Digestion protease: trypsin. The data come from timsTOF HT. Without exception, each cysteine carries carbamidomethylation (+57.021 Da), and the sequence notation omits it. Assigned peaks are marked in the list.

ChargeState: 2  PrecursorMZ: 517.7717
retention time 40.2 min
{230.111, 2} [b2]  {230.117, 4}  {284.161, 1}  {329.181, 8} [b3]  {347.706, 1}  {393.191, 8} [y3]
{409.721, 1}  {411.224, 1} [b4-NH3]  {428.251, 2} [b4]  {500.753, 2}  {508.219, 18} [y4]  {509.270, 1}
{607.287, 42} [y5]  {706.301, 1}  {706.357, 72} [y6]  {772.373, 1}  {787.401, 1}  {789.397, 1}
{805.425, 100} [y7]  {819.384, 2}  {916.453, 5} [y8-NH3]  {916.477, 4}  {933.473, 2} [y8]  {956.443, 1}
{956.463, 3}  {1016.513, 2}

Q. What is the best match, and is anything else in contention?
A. TQVVVDSMR
Estimated confidence: firm, 99%

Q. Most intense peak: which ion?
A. The ion y7 accounts for m/z 805.425: the last 7 residues (VVVDSMR), charge 1+.